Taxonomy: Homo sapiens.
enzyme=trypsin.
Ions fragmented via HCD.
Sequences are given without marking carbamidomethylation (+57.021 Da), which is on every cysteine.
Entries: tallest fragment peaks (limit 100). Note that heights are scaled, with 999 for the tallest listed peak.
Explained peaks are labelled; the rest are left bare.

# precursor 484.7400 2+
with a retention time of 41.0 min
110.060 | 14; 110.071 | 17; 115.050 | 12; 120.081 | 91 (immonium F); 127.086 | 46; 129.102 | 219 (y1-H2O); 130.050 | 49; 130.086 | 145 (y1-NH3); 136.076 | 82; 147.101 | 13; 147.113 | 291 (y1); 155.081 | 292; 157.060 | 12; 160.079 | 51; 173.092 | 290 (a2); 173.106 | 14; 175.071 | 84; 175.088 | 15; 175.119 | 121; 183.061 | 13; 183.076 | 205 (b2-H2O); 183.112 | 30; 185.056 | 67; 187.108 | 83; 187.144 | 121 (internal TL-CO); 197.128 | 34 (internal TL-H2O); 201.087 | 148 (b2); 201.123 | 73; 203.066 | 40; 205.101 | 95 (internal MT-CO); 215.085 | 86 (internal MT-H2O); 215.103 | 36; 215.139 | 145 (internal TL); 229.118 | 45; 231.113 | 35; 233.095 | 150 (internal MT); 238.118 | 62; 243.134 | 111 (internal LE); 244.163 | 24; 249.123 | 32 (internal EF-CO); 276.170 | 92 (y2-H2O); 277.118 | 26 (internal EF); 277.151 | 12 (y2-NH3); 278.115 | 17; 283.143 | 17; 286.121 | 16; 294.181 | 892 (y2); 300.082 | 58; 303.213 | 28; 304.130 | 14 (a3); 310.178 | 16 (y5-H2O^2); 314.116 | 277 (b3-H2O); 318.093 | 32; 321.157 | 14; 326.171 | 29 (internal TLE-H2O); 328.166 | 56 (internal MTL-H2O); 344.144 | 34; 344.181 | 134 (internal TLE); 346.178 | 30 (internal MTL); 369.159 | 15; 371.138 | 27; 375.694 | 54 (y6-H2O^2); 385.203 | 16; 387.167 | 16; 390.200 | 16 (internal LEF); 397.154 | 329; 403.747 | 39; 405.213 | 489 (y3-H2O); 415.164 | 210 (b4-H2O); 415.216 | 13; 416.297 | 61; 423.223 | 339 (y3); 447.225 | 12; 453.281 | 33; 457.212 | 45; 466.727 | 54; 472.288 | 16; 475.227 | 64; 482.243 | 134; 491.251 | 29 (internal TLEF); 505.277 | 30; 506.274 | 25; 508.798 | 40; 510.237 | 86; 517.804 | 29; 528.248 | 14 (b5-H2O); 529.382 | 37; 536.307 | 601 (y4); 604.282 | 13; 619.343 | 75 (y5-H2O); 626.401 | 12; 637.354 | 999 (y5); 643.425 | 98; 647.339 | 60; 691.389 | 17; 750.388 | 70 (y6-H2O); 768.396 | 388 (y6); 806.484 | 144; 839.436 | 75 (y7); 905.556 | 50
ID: Q[+0.9840]AMTLEFK, 0.99
Precursor mass error: -3.1 ppm | Bond coverage: 7 of 7 | Protein: Serine hydroxymethyltransferase, cytosolic (SHMT1, P34896) | Protein positions: 318-325 | Order not shown by the fragments: none